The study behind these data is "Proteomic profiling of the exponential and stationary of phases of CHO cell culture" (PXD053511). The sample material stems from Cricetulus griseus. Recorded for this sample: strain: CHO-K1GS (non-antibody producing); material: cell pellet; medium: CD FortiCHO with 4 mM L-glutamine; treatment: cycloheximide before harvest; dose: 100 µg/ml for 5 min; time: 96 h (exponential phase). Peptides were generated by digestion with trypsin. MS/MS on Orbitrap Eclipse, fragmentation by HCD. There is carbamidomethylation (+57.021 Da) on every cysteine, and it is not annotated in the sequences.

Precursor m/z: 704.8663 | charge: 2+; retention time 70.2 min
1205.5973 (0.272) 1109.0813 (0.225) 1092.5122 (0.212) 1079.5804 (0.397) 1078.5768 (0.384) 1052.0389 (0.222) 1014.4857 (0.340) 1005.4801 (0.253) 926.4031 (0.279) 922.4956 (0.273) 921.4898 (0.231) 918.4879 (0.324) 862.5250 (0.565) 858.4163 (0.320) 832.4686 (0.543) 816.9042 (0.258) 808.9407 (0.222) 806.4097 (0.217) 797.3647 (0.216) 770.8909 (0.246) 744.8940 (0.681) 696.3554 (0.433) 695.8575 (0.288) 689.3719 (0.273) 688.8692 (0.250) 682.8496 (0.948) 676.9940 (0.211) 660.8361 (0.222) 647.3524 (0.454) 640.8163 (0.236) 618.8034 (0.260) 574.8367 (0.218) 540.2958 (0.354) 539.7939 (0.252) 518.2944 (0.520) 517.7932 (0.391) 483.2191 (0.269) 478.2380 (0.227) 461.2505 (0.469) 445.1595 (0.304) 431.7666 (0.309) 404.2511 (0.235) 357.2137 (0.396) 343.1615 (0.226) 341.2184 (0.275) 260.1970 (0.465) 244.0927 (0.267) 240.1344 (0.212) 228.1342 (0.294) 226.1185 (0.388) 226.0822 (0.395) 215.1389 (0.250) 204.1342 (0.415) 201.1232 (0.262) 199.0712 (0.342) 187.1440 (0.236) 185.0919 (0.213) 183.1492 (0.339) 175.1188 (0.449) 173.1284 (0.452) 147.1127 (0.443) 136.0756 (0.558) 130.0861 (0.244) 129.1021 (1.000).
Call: DRNEPFVFSLGK - 0.98
Mods: none | Mass error: +2.4 ppm | Matched intensity: 21% | Backbone bonds with an ion: 6 of 11 | Precursor neutral mass: 1407.718 Da | Residues whose order the peaks leave open: R2-V7
Peaks accounted for:
1205.5973 (0.272) [b10] 1109.0813 (0.225) [n/a] 1092.5122 (0.212) [b9] 1079.5804 (0.397) [n/a] 1078.5768 (0.384) [n/a] 1052.0389 (0.222) [n/a] 1014.4857 (0.340) [n/a] 1005.4801 (0.253) [b8] 926.4031 (0.279) [n/a] 922.4956 (0.273) [n/a] 921.4898 (0.231) [n/a] 918.4879 (0.324) [n/a] 862.5250 (0.565) [n/a] 858.4163 (0.320) [b7] 832.4686 (0.543) [n/a] 816.9042 (0.258) [n/a] 808.9407 (0.222) [n/a] 806.4097 (0.217) [n/a] 797.3647 (0.216) [n/a] 770.8909 (0.246) [n/a] 744.8940 (0.681) [n/a] 696.3554 (0.433) [precursor-NH3++] 695.8575 (0.288) [precursor-H2O++] 689.3719 (0.273) [n/a] 688.8692 (0.250) [n/a] 682.8496 (0.948) [n/a] 676.9940 (0.211) [n/a] 660.8361 (0.222) [n/a] 647.3524 (0.454) [y11++] 640.8163 (0.236) [n/a] 618.8034 (0.260) [n/a] 574.8367 (0.218) [n/a] 540.2958 (0.354) [n/a] 539.7939 (0.252) [n/a] 518.2944 (0.520) [n/a] 517.7932 (0.391) [n/a] 483.2191 (0.269) [n/a] 478.2380 (0.227) [n/a] 461.2505 (0.469) [n/a] 445.1595 (0.304) [n/a] 431.7666 (0.309) [n/a] 404.2511 (0.235) [y4] 357.2137 (0.396) [n/a] 343.1615 (0.226) [n/a] 341.2184 (0.275) [n/a] 260.1970 (0.465) [n/a] 244.0927 (0.267) [n/a] 240.1344 (0.212) [n/a] 228.1342 (0.294) [n/a] 226.1185 (0.388) [n/a] 226.0822 (0.395) [n/a] 215.1389 (0.250) [n/a] 204.1342 (0.415) [y2] 201.1232 (0.262) [n/a] 199.0712 (0.342) [n/a] 187.1440 (0.236) [n/a] 185.0919 (0.213) [n/a] 183.1492 (0.339) [n/a] 175.1188 (0.449) [n/a] 173.1284 (0.452) [n/a] 147.1127 (0.443) [y1] 136.0756 (0.558) [n/a] 130.0861 (0.244) [y1-NH3] 129.1021 (1.000) [y1-H2O].